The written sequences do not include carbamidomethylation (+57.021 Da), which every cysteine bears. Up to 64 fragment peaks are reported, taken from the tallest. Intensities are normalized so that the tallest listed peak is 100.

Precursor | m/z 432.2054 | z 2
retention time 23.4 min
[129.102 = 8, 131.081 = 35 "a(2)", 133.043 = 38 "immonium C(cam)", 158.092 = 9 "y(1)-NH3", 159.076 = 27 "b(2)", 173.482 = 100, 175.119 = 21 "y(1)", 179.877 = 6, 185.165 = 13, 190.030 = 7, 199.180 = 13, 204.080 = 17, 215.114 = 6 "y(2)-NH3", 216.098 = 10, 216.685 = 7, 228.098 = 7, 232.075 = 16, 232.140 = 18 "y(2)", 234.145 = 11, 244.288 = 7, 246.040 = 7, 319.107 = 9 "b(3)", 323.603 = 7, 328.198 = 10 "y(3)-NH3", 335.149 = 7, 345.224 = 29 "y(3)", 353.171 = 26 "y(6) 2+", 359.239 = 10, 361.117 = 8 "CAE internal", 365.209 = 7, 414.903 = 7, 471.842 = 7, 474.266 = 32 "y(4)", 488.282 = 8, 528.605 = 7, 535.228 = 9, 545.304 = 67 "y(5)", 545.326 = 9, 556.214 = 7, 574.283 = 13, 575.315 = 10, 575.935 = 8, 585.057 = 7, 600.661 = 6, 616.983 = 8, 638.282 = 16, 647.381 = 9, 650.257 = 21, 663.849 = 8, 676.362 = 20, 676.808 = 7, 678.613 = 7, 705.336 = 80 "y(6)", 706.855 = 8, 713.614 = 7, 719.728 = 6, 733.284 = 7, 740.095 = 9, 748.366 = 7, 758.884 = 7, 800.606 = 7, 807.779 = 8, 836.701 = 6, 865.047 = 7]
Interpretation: SACAELGR [confident]
Mods: only the fixed ones | Theoretical neutral mass: 862.3967 Da | Precursor mass error: -0.5 ppm | Matched intensity: 44% | Cleavages seen: 6 of 7 | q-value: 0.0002 | Protein match: uracil phosphoribosyltransferase (CHLRE_11g467778v5, A0A2K3D7Z5) | Species: Chlamydomonas reinhardtii | Neutral mass: 862.396 Da

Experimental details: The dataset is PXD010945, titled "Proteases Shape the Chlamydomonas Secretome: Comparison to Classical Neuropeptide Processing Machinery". Sample species: Chlamydomonas reinhardtii. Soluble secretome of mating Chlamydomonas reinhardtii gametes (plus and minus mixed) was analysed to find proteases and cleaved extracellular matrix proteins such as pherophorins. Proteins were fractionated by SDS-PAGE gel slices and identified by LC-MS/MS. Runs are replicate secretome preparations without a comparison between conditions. The protease here was trypsin. Fragmentation: HCD; instrument: Orbitrap Fusion.